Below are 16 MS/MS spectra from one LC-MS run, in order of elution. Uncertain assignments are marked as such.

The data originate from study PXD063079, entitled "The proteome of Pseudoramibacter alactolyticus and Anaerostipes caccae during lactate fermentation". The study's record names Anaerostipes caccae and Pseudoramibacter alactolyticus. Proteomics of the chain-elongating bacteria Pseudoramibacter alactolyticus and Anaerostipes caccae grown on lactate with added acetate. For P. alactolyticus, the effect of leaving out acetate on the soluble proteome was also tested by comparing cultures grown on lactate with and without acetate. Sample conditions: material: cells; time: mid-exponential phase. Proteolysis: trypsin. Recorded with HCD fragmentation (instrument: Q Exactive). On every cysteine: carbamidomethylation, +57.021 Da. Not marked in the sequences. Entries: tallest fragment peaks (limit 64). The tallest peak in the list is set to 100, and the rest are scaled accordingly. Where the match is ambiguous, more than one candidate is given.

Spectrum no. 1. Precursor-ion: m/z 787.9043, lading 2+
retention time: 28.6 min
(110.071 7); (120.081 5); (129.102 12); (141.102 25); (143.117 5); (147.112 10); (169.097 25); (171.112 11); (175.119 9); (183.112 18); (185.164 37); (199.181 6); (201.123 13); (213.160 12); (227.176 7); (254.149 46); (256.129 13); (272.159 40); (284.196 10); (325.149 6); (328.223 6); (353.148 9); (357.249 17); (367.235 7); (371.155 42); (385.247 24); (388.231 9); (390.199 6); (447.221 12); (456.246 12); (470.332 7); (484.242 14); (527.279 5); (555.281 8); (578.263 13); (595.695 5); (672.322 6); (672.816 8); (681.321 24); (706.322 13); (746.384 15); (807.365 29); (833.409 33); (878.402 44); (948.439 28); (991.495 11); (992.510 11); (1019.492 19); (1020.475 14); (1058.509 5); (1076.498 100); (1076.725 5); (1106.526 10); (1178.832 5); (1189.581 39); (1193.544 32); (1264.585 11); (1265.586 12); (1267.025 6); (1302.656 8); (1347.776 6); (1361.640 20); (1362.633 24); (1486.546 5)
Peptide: VIPASDIATQMGNEK at M+1 (0.99)
Species: Pseudoramibacter alactolyticus
Assigned peaks: y1 147.112, y3 390.199, y4 447.221, y5 578.263, y6 706.322, y7 807.365, y8 878.402, y9 991.495, y10 1106.526, y11 1193.544, y12 1264.585, y13 1361.640, y13²⁺ 681.321, b2 213.160, y1-H2O 129.102, y13-H2O²⁺ 672.322, y13-NH3²⁺ 672.816, a2 185.164, internal-PAS 256.129, internal-PASD 371.155, internal-PASDI 484.242, internal-PASDIA 555.281, y12 isotope 1265.586, y13 isotope 1362.633

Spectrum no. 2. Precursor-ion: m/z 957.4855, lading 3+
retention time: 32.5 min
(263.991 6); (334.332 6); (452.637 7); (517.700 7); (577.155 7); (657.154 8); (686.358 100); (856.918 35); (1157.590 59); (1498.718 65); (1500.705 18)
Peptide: RSFATTPPALDPEDPRNPALQEQYR at M+1 (0.60); other (0.40)
Assigned peaks: y11²⁺ 686.358, y14²⁺ 856.918, b11 1157.590, b14 1498.718

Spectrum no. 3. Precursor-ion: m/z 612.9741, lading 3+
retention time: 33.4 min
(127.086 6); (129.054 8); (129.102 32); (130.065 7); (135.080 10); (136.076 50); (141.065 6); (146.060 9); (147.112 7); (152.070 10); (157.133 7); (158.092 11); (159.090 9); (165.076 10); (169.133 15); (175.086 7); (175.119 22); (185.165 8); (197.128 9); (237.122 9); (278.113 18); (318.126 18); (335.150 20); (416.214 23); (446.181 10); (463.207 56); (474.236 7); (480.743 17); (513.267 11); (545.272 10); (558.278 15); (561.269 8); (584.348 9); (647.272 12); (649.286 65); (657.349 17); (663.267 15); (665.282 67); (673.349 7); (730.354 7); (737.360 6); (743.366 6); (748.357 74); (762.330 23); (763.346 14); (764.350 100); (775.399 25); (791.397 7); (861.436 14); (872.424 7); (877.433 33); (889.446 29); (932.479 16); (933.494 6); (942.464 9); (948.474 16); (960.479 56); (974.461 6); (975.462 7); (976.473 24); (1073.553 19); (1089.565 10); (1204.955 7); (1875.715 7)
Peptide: KTGEPVYNAIVW[Oxidation]QCR (0.75); other (0.25)
Assigned peaks: y1 175.119, y2 335.150, y3 463.207, y4 665.282, y5 764.350, y6 877.433, y7 948.474, b4 416.214, b5 513.267, b7 775.399, b8 889.446, b9 960.479, b9²⁺ 480.743, b10 1073.553, y1-NH3 158.092, y2-NH3 318.126, y3-NH3 446.181, y4-H2O 647.272, b9-H2O 942.464, b13-NH3²⁺ 743.366, a9 932.479, internal-PV-CO 169.133, internal-PV 197.128, internal-YN 278.113, internal-PVYN 474.236, internal-PVYNA 545.272, immonium Y 136.076, immonium W 159.090

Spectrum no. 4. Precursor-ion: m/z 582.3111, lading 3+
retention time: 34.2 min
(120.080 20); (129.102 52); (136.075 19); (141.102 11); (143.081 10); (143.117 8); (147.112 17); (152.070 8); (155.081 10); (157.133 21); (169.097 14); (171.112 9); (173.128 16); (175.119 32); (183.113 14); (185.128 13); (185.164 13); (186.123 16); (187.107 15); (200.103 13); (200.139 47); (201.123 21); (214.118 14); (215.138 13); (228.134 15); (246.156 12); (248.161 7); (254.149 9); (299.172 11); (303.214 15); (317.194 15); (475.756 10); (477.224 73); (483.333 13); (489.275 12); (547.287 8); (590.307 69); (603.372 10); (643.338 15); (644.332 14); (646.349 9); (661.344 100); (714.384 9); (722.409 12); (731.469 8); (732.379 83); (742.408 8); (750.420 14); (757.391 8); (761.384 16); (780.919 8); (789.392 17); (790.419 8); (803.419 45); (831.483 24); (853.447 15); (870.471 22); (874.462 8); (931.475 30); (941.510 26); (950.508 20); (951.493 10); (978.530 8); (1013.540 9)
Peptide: GKQTLDVAGAAAAICAAR at M+1 (0.99)
Species: Pseudoramibacter alactolyticus
Assigned peaks: y1 175.119, y2 246.156, y3 317.194, y4 477.224, y5 590.307, y6 661.344, y7 732.379, y8 803.419, y9 874.462, y10 931.475, b2 186.123, b6 643.338, b7 742.408, b9 870.471, b10 941.510, b2-NH3 169.097, b9-NH3 853.447, internal-AA 143.081, internal-VA-CO 143.117, internal-AI-CO 157.133, internal-VA 171.112, internal-AI 185.128, internal-AGA 200.103, internal-AAA 214.118, internal-TL 215.138, internal-VAG 228.134, internal-VAGA 299.172

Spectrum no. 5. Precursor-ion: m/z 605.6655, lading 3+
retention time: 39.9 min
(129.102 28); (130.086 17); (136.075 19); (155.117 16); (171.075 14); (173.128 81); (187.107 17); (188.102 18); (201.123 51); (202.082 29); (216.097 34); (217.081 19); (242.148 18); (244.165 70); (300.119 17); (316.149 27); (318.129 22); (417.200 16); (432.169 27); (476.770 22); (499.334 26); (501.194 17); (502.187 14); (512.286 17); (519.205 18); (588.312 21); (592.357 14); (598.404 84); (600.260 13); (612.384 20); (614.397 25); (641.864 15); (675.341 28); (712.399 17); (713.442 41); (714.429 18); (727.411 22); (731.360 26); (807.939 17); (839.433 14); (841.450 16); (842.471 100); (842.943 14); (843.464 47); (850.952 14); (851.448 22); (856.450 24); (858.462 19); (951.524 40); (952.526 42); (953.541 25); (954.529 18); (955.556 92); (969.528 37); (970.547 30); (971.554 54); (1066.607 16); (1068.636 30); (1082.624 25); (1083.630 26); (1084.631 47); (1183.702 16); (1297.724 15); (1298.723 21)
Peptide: unassigned

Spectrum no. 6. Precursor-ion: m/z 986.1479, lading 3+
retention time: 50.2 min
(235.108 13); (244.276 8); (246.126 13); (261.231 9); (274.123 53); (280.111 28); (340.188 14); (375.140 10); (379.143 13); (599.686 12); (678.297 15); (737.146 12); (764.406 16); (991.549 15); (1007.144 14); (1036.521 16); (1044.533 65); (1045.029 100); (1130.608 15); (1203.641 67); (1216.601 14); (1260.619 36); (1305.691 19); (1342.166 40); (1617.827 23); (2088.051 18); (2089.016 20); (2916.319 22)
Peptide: unassigned

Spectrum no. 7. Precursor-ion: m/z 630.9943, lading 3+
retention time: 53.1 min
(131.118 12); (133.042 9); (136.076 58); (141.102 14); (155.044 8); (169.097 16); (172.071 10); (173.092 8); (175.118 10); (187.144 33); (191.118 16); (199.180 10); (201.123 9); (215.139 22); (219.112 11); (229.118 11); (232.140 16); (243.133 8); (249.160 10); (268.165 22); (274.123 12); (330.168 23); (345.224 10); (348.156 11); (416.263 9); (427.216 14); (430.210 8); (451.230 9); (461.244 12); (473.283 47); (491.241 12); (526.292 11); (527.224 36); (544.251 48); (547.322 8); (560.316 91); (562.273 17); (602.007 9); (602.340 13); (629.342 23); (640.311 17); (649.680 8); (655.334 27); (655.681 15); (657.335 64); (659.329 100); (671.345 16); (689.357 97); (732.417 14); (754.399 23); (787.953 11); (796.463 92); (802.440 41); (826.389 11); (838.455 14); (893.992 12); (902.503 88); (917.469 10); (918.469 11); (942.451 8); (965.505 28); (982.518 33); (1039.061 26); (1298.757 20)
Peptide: AFEIIQ[Deamidated]ESSLLPAVCGR (0.60); AFEIIQESSLLPAVCGR at M+1 (0.30)
The extra dalton could be deamidation or an isotope peak.
Species: Pseudoramibacter alactolyticus
Assigned peaks for the leading candidate: y1 175.118, y2 232.140, y4 491.241, y5 562.273, y6 659.329, y6²⁺ 330.168, b2 219.112, b3 348.156, b4 461.244, a2 191.118, immonium C(cam) 133.042

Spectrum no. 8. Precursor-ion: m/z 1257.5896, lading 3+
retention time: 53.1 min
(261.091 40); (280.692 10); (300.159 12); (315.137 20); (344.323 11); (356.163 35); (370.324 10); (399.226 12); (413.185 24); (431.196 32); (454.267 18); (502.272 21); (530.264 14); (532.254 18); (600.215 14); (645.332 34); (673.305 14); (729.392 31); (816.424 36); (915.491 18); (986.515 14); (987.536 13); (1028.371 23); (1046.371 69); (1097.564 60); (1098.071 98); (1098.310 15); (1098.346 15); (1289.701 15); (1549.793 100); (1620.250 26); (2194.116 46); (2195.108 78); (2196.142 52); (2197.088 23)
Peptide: EMLGVPDEEETETDPPAEHLPYGFVAVSPGEGLTR at M+2 (0.90)
Species: Pseudoramibacter alactolyticus
Assigned peaks: y7 729.392, y8 816.424, y9 915.491, y10 986.515, y13 1289.701, y15 1549.793, y21 2194.116, y21²⁺ 1097.564, y30²⁺ 1620.250, b2 261.091, b4 431.196, b5 530.264, b3-H2O 356.163, b4-H2O 413.185, a5 502.272, internal-PPAEH 532.254, internal-PDEEE 600.215, internal-PPAEHL 645.332, y21²⁺ isotope 1098.071, y21 isotope 2195.108

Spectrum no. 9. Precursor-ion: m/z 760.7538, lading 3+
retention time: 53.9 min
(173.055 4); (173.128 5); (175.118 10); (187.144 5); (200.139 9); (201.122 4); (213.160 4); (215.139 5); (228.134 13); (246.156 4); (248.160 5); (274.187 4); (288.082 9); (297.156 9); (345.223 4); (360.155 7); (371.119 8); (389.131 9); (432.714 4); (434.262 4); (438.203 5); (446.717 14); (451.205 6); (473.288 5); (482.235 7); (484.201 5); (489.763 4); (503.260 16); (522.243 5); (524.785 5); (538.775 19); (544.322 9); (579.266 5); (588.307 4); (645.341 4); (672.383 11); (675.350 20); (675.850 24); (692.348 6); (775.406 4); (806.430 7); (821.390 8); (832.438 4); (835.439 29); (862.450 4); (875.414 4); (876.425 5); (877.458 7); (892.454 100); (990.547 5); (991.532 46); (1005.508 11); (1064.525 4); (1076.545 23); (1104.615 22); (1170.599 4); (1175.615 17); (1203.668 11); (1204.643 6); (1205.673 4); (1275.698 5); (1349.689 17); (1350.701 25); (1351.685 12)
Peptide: ANHQAGIEAIAVIVGYQAQAVR at M+1 (0.90)
Species: Pseudoramibacter alactolyticus
Assigned peaks: y1 175.118, y2 274.187, y3 345.223, y4 473.288, y5 544.322, y6 672.383, y7 835.439, y8 892.454, y9 991.532, y10 1104.615, y11 1203.668, b4 451.205, b5 522.243, b6 579.266, b7 692.348, b8 821.390, b9²⁺ 446.717, b10 1005.508, b10²⁺ 503.260, b11 1076.545, b11²⁺ 538.775, b12 1175.615, b12²⁺ 588.307, b9-NH3 875.414, b9-NH3²⁺ 438.203, internal-VI 213.160

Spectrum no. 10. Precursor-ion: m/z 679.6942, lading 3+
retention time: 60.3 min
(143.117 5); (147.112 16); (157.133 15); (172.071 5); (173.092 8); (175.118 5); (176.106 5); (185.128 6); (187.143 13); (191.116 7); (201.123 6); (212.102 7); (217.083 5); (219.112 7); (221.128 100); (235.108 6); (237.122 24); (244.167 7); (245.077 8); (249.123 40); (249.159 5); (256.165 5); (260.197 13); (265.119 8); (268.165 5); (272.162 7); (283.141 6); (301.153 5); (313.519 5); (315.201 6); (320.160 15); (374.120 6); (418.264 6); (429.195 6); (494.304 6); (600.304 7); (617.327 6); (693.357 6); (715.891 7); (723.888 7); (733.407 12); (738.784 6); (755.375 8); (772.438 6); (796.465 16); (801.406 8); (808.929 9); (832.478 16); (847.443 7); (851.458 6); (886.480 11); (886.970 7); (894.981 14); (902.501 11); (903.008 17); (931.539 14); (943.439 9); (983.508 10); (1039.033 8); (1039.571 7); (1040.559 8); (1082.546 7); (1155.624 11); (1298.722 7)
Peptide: unassigned

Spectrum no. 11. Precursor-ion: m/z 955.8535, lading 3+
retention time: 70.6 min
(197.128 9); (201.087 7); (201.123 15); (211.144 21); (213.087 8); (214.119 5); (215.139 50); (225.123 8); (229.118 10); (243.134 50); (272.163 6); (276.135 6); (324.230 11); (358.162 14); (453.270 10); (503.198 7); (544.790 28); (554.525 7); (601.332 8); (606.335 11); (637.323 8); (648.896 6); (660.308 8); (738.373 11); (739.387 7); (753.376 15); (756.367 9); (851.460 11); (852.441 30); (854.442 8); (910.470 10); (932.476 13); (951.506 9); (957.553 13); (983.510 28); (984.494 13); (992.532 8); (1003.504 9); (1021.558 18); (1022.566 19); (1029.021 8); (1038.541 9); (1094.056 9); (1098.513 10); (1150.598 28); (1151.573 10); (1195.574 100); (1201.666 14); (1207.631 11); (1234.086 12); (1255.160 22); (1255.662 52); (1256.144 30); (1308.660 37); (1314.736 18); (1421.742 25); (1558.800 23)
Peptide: ELIPLLEDGQVVHIIPDNLGTFEFR at M+1 (0.90)
Species: Pseudoramibacter alactolyticus
Assigned peaks: y6 756.367, y9 1098.513, y10 1195.574, y11 1308.660, y12 1421.742, y13 1558.800, y18²⁺ 1029.021, y22²⁺ 1255.160, b2 243.134, b4 453.270, b2-H2O 225.123, a2 215.139, internal-IP 211.144, internal-PD 213.087, internal-LGT 272.163, internal-LIP 324.230, internal-LED 358.162, y22²⁺ isotope 1255.662

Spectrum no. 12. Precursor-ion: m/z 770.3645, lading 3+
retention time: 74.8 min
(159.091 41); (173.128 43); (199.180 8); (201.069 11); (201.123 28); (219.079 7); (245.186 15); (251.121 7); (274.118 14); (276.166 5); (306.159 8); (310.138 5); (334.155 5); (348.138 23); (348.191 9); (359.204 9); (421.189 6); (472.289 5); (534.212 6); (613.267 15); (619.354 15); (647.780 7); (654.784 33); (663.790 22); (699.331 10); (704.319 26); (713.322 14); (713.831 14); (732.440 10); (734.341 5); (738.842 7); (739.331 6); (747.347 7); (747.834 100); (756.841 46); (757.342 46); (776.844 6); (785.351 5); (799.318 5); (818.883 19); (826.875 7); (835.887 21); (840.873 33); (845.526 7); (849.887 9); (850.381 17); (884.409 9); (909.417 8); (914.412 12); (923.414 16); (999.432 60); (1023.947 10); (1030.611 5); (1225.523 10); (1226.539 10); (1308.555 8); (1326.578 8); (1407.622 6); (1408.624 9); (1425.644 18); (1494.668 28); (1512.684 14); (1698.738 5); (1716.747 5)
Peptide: SLFFDHHDPETVSWFMSIL at M+1 (0.99)
Species: Pseudoramibacter alactolyticus
Assigned peaks: y2 245.186, b2 201.123, b3 348.191, b6 747.347, b7 884.409, b8 999.432, b10 1225.523, b10²⁺ 613.267, b11 1326.578, b11²⁺ 663.790, b12 1425.644, b12²⁺ 713.322, b13 1512.684, b13²⁺ 756.841, b14²⁺ 849.887, b15²⁺ 923.414, b11-H2O 1308.555, b11-H2O²⁺ 654.784, b12-H2O 1407.622, b12-H2O²⁺ 704.319, b13-H2O 1494.668, b13-H2O²⁺ 747.834, b14-H2O²⁺ 840.873, b15-H2O²⁺ 914.412, a2 173.128, internal-MS-H2O 201.069, internal-MS 219.079, internal-SW 274.118, internal-WF-CO 306.159, internal-WF 334.155, internal-SWF 421.189, immonium W 159.091, b13²⁺ isotope 757.342, b14²⁺ isotope 850.381, b12-H2O isotope 1408.624

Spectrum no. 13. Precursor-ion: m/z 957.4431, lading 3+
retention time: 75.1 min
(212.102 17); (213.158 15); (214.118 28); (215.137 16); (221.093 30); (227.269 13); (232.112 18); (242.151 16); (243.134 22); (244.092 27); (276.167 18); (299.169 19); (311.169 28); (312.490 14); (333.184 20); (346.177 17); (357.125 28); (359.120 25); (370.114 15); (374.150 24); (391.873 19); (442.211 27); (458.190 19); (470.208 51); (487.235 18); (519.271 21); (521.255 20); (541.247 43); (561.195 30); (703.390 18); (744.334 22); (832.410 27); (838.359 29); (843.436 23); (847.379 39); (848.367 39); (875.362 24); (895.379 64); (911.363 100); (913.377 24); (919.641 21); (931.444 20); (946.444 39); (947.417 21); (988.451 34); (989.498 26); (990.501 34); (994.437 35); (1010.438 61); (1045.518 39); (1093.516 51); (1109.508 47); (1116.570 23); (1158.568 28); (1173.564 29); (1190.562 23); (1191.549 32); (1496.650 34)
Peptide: CVNLAADMIM[Oxidation]AGDADVLVVGGMENMTR at M+1 (0.60); CVNLAADMIMAGDADVLVVGGM[Oxidation]ENMTR at M+1 (0.25); other (0.15)
Positional isomers that this scan does not fully resolve.
Species: Pseudoramibacter alactolyticus
Assigned peaks for the leading candidate: y2 276.167, y4 521.255, y7 838.359, y8 895.379, y9 994.437, y10 1093.516, b3 374.150, b4 487.235, b7 744.334, b9 988.451, b3-NH3 357.125, b4-NH3 470.208, b5-NH3 541.247, a2 232.112, internal-VGG 214.118, internal-AGD 244.092, internal-GDAD 359.120

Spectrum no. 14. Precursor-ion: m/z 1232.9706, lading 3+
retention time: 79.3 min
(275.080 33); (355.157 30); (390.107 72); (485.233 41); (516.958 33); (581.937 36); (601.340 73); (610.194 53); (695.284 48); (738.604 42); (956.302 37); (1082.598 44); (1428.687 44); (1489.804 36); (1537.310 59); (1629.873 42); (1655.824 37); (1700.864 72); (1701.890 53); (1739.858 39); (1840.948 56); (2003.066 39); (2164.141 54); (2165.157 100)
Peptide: NCDYGIVGDVNVILPLLTQALDTGEKQPAPPM[Oxidation]IK at M+1 (0.30); NCDYGIVGDVN[Deamidated]VILPLLTQALDTGEKQPAPPM[Oxidation]IK (0.25); other (0.45)
The extra dalton could be deamidation or an isotope peak.
Assigned peaks for the leading candidate: y5 601.340, y17 1840.948, y20 2164.141, y20²⁺ 1082.598, b2 275.080, b3 390.107, b5 610.194, y20 isotope 2165.157

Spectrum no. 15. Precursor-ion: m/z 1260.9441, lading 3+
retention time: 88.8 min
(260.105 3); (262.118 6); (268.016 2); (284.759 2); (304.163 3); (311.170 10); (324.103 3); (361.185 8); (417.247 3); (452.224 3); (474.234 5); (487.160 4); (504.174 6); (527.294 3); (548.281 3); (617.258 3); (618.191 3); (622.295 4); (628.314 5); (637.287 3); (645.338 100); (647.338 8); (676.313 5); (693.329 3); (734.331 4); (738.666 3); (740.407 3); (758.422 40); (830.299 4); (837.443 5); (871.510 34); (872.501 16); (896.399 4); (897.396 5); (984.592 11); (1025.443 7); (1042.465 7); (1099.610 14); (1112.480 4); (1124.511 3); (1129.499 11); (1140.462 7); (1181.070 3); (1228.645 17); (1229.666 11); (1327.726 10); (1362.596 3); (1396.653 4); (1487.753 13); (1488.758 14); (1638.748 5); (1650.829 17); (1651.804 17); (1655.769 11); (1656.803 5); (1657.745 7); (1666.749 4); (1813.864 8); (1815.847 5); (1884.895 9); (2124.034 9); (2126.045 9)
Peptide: NFVNFAGYESPGLTSAPAAAYYCVEDIILPMLER at M+2 (0.99)
Species: Pseudoramibacter alactolyticus
Assigned peaks: y2 304.163, y3 417.247, y4 548.281, y5 645.338, y6 758.422, y7 871.510, y8 984.592, y9 1099.610, y10 1228.645, y11 1327.726, y12 1487.753, y13 1650.829, y14 1813.864, y15 1884.895, y18 2124.034, b2 262.118, b3 361.185, b5 622.295, b6 693.329, b9 1042.465, b10 1129.499, b13 1396.653, b16 1655.769, y5-NH3 628.314, y6-H2O 740.407, b6-NH3 676.313, b8-NH3 896.399, b9-NH3 1025.443, b10-NH3 1112.480, b16-NH3 1638.748, internal-CV 260.105, internal-APAA 311.170, internal-YC 324.103, internal-PAAAY 474.234, internal-CVED 504.174, b8-NH3 isotope 897.396, y12 isotope 1488.758

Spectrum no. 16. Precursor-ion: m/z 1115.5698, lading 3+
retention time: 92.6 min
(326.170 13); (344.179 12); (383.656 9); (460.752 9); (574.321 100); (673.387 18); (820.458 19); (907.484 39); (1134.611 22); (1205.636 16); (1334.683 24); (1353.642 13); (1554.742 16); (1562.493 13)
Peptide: GIDWEHPGAYINSILETLEANLSFVPASTAK at M+1 (0.80); GIDWEHPGAYIN[Deamidated]SILETLEANLSFVPASTAK (0.05)
The extra dalton could be deamidation or an isotope peak.
Species: Pseudoramibacter alactolyticus
Assigned peaks for the leading candidate: y6 574.321, y7 673.387, y8 820.458, y9 907.484, y11 1134.611, y12 1205.636, y13 1334.683, b12 1353.642, b29-H2O²⁺ 1554.742, internal-LET-H2O 326.170, internal-LET 344.179